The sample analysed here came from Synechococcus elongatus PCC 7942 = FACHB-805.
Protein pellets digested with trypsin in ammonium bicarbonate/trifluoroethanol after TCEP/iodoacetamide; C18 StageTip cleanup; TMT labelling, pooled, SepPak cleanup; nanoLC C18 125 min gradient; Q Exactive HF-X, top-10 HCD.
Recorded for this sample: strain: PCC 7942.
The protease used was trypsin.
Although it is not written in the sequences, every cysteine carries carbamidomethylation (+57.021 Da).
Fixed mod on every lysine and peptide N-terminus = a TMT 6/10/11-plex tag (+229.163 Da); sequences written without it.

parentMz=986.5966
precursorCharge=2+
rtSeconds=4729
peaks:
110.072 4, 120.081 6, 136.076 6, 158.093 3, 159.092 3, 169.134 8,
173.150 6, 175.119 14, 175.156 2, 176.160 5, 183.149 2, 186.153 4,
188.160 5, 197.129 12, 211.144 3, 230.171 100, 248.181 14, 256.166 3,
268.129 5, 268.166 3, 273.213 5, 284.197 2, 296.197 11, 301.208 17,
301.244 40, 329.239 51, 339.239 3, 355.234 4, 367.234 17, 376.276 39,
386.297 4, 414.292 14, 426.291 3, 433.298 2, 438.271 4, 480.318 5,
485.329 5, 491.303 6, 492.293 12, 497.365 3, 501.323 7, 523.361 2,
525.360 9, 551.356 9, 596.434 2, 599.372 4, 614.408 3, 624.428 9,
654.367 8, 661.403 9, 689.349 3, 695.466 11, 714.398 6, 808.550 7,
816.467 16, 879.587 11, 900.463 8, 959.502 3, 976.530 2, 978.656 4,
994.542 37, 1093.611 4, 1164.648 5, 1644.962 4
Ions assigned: 376.276 [y1+ +K] | 491.303 [y2+ +D] | 654.367 [y3+ +Y] | 994.542 [y7+] | 1093.611 [y8+ +V] | 1164.648 [y9+ +A] | 329.239 [b1+ +V] | 426.291 [b2+ +P] | 525.360 [b3+ +V] | 624.428 [b4+ +V] | 695.466 [b5+ +A] | 808.550 [b6+ +I] | 879.587 [b7+ +A] | 978.656 [b8+ +V] | 976.530 [y7-H2O+] | 301.244 [a1+] | 497.365 [a3+] | 596.434 [a4+] | 169.134 [internal-PV-CO] | 197.129 [internal-PV] | 256.166 [internal-AIA] | 268.166 [internal-AVP] | 284.197 [internal-VAI] | 296.197 [internal-PVV] | 355.234 [internal-VAIA] | 367.234 [internal-PVVA] | 480.318 [internal-PVVAI] | 551.356 [internal-PVVAIA] | 136.076 [Imm-Y] | 230.171 [tag ion]
Rank 1: VPVVAIAVPGSVYDK (almost certain)
Modified residues: only the fixed ones | Molecular formula: C87[13C]8H156N18[15N]2O24 | Monoisotopic mass: 1971.1810 Da | Precursor mass error: -1.2 ppm | Intensity explained: 68% | Bond coverage: 11 of 14 | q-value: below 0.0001 | Protein match: Glutamine--fructose-6-phosphate aminotransferase [isomerizing] (glmS, Q31QV3) | Residues: 549-563 | Species: Synechococcus elongatus